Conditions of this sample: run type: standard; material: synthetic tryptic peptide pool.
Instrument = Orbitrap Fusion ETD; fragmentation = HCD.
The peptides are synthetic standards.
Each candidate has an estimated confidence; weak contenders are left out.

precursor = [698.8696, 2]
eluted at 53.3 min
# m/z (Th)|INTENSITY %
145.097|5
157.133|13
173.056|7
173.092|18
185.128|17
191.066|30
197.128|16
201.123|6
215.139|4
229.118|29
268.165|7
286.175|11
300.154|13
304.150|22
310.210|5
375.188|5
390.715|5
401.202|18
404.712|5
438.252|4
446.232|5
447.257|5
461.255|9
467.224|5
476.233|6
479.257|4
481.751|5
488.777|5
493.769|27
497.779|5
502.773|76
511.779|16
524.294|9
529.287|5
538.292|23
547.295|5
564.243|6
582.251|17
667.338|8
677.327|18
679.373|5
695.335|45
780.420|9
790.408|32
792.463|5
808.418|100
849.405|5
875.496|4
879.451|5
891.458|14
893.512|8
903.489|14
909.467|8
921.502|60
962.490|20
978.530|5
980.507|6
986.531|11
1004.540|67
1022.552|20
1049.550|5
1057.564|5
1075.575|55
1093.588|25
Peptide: ETVHDLLLTALDG [very strong]
Elemental formula: C61H101N15O22; Monoisotopic mass: 1395.7246 Da; Precursor error: +0.1 ppm; Measured neutral mass: 1395.725 Da; Cleavage: one end was not made by the enzyme; Residues the ladder does not order: E1-H4, D12-G13
Peak identities: y2 (191.066); y3 (304.150); y4 (375.188); y5 (476.233); b4 (467.224); b5 (582.251); b6 (695.335); b7 (808.418); b7++ (404.712); b8 (921.502); b8++ (461.255); b9 (1022.552); b9++ (511.779); b10 (1093.588); b10++ (547.295); y2-H2O (173.056); b5-H2O (564.243); b6-H2O (677.327); b7-H2O (790.408); b8-H2O (903.489); b9-H2O (1004.540); b9-H2O++ (502.773); b10-H2O (1075.575); b10-H2O++ (538.292); a6 (667.338); a7 (780.420); a8 (893.512); int. TA-CO (145.097); int. AL-CO (157.133); int. TA (173.092); int. AL (185.128); int. LT-H2O (197.128); int. TV (201.123); int. LT (215.139); int. DL (229.118); int. LTA-H2O (268.165); int. LTA (286.175); int. ALD (300.154); int. TALD (401.202); int. HDLL (479.257)